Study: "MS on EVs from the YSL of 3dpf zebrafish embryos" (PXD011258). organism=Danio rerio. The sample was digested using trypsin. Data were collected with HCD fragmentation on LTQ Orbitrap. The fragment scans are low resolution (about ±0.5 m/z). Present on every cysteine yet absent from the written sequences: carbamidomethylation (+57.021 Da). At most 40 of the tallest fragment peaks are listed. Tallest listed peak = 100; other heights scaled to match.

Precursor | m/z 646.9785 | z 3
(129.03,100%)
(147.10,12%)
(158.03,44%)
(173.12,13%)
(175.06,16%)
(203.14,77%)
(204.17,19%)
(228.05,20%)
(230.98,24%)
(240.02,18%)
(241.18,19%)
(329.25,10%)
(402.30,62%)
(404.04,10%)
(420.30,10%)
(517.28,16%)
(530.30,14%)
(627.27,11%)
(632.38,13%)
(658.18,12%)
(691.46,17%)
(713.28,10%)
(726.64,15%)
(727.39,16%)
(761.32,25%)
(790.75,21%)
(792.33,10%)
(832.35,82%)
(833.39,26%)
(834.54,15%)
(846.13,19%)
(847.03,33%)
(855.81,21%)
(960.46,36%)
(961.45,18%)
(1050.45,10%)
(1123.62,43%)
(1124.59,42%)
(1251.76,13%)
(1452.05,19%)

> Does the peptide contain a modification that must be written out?
Negative.

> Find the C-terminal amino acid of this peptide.
It is arginine (R).

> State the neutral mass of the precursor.
(m/z − 1.00728) × 3 = 1937.914 Da.

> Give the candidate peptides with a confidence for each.
MVQEAEKYKAEDDVQR
Assignment confidence: 99%

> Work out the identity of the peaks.
* 158.03 = y1-NH3
* 175.06 = y1
* 203.14 = a2
* 230.98 = b2
* 402.30 = y3
* 517.28 = y4
* 632.38 = y5
* 726.64 = y12 2+
* 761.32 = y6
* 790.75 = y13 2+
* 832.35 = y7
* 833.39 = y7 isotope
* 846.13 = y14-H2O 2+
* 960.46 = y8
* 1123.62 = y9
* 1251.76 = y10

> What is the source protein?
Heat shock cognate 71 kDa protein (hspa8, Q90473), residues 518 to 533 (shared; other genes: 1).

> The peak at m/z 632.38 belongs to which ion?
You are looking at y5 at m/z 632.38, which corresponds to the last 5 residues (DDVQR), charge 1+.

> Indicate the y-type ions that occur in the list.
y1, y3, y4, y5, y6, y7, y8, y9, y10, y12 and y13.